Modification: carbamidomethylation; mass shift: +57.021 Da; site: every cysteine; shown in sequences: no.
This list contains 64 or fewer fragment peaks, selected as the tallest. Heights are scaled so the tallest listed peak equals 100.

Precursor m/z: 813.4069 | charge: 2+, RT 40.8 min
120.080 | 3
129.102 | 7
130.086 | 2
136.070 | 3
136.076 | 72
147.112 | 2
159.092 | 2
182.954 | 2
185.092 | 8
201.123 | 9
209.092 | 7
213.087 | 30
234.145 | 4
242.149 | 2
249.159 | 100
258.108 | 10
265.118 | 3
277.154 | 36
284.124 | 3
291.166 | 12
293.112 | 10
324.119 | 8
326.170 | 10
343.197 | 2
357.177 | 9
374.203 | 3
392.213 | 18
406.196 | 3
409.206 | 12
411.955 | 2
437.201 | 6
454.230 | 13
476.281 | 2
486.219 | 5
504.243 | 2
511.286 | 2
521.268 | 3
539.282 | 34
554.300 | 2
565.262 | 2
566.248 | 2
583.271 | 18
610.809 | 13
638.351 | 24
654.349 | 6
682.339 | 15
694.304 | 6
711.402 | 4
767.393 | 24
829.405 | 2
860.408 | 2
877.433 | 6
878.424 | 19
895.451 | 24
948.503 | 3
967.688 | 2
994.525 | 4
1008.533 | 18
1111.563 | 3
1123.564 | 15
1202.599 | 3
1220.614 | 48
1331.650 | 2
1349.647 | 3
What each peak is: 147.112 (y1), 234.145 (y2), 291.166 (y3), 392.213 (y4), 539.282 (y5), 638.351 (y6), 767.393 (y7), 895.451 (y8), 1008.533 (y9), 1123.564 (y10), 1220.614 (y11), 610.809 (y11^2), 1349.647 (y12), 277.154 (b2), 406.196 (b3), 129.102 (y1-H2O), 130.086 (y1-NH3), 374.203 (y4-H2O), 521.268 (y5-H2O), 877.433 (y8-H2O), 878.424 (y8-NH3), 1202.599 (y11-H2O), 1331.650 (y12-H2O), 249.159 (a2), 185.092 (PD-CO internal), 213.087 (PD internal), 242.149 (IQ internal), 258.108 (QE internal), 265.118 (YE-CO internal), 293.112 (YE internal), 326.170 (PDI internal), 357.177 (DIQ internal), 454.230 (PDIQ internal), 486.219 (DIQE internal), 504.243 (QEVF internal), 583.271 (PDIQE internal), 682.339 (PDIQEV internal), 120.080 (immonium F), 136.076 (immonium Y)
Rank 1: LYEPDIQEVFTGSK - very strong
Molecular formula: C74H112N16O25
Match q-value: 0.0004
Measured neutral mass: 1624.799 Da
Stretches of unproven order: L1-Y2

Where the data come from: Digestion protease: trypsin. Data were collected on Orbitrap Fusion.